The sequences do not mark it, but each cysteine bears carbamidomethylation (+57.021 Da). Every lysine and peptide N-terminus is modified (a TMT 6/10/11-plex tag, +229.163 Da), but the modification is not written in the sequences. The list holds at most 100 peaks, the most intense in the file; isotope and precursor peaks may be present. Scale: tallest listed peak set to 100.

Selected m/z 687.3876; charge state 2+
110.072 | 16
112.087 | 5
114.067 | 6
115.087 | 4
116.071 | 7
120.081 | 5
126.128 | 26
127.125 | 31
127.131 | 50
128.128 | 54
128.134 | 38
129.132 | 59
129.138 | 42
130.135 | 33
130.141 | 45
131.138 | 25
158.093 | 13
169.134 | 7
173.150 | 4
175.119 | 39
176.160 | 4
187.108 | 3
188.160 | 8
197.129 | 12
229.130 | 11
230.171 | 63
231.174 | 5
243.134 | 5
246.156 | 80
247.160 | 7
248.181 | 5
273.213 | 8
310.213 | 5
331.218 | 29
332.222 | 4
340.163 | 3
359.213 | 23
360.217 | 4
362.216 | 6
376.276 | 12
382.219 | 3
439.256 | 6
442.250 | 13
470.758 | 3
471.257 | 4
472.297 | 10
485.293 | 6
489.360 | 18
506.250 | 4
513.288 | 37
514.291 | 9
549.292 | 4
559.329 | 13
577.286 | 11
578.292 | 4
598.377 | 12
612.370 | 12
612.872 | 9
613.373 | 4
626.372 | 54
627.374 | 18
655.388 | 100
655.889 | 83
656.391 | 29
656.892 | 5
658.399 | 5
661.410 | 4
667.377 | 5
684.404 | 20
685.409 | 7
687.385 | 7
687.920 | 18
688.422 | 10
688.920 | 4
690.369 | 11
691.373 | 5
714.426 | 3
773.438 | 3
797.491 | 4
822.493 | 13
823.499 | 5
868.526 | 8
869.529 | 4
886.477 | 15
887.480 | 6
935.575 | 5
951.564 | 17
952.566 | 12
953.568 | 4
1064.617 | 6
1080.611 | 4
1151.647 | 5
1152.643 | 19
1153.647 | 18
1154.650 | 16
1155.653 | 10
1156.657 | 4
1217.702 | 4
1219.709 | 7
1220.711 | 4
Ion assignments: 175.119 = y1; 246.156 = y2; 684.404 = y6; 797.491 = y7; 868.526 = y8; 359.213 = b1; 506.250 = b2; 577.286 = b3; 690.369 = b4; 158.093 = y1-NH3; 229.130 = y2-NH3; 471.257 = y4-NH3; 667.377 = y6-NH3; 951.564 = y9-CH4SO; 442.250 = b2-CH4SO; 513.288 = b3-CH4SO; 626.372 = b4-CH4SO; 822.493 = b6-CH4SO; 935.575 = b7-CH4SO; 1064.617 = b8-CH4SO; 331.218 = a1; 549.292 = a3; 655.388 = p-CH4SO^2+; 687.385 = p^2+; 310.213 = internal-IPV; 439.256 = internal-PVLE; 112.087 = imm(R-NH3); 230.171 = intact tag; 126.128 = reporter; 127.125 = reporter; 127.131 = reporter; 128.128 = reporter; 128.134 = reporter; 129.132 = reporter; 129.138 = reporter; 130.135 = reporter; 130.141 = reporter; 131.138 = reporter; 231.174 = intact tag isotope; 247.160 = y2 isotope; 332.222 = a1 isotope; 360.217 = b1 isotope; 514.291 = b3-CH4SO isotope; 578.292 = b3 isotope; 627.374 = b4-CH4SO isotope; 655.889 = p-CH4SO^2+ isotope; 656.391 = p-CH4SO^2+ 2nd isotope; 656.892 = p-CH4SO^2+ 3rd isotope; 685.409 = y6 isotope; 691.373 = b4 isotope; 823.499 = b6-CH4SO isotope; 869.529 = y8 isotope; 952.566 = y9-CH4SO isotope; 953.568 = y9-CH4SO 2nd isotope
Interpretation: EM(ox)AIPVLEAR
Estimated probability: 99%
PTMs: oxidation on M2
Calculated mass: 1372.7587 Da
Explained intensity: 77%
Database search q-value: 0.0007
From protein: Delta-1-pyrroline-5-carboxylate synthase (Aldh18a1, Q9Z110)
Location: 150-159
Neutral mass: 1372.761 Da
Order not fixed by the main ion series: P5-E8

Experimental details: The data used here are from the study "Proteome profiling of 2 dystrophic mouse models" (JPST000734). Species of origin: Mus musculus. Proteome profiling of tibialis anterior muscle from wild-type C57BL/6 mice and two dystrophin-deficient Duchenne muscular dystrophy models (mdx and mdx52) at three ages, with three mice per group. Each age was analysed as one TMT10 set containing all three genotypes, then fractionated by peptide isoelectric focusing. Conditions of this sample: strain: C57BL/6 background; material: tibialis anterior muscle; health: mixed: healthy and Duchenne muscular dystrophy models; multiplexed genotypes: wild type, mdx, mdx52 (3 mice each); fraction: IEF fraction 43. Enzymatic digestion was performed using trypsin. Setup: Q Exactive, HCD.